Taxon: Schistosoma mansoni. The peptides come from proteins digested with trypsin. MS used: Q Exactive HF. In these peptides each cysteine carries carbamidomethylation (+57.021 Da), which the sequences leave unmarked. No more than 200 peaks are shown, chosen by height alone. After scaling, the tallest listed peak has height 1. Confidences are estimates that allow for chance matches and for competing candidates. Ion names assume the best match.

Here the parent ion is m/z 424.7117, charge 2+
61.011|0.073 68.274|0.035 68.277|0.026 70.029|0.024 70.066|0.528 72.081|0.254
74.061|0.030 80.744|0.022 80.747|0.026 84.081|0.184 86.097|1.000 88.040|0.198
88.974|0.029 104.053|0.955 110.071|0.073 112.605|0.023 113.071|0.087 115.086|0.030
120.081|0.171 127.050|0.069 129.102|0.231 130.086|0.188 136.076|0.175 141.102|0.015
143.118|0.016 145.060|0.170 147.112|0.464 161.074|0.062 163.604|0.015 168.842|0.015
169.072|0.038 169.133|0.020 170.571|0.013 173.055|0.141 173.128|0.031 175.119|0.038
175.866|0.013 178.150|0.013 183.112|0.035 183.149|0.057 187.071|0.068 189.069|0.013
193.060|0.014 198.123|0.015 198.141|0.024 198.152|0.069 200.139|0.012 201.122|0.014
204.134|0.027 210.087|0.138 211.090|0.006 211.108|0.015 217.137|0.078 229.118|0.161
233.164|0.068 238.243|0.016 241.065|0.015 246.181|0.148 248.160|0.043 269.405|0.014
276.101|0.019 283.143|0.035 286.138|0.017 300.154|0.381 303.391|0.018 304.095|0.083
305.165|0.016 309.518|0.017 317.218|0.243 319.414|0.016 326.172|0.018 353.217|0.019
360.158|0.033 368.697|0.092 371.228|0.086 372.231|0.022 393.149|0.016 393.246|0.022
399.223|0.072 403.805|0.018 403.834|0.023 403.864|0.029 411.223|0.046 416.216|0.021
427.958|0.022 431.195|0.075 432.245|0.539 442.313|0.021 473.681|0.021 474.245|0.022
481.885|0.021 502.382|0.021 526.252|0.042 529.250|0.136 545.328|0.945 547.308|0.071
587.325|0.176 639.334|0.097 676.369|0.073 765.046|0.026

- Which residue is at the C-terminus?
  Residue: lysine (K).

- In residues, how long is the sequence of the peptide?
  8 residues.

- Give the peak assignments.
  147.112: y1 +K | 246.181: y2 +V | 317.218: y3 +A | 432.245: y4 +D | 545.328: y5 +I | 676.369: y6 +M | 173.055: b2 +DG | 304.095: b3 +M | 129.102: y1-H2O | 130.086: y1-NH3 | 88.040: a1 | 145.060: a2 | 276.101: a3 | 161.074: GM-CO internal | 187.071: DA internal | 189.069: GM internal | 201.122: ID-CO internal | 229.118: ID internal | 286.138: DAV internal | 300.154: IDA internal | 360.158: MID internal | 399.223: IDAV internal | 431.195: MIDA internal | 72.081: imm V | 84.081: imm K-NH3 | 86.097: imm L/I | 104.053: imm M

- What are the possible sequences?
  DGMIDAVK
How sure: 0.99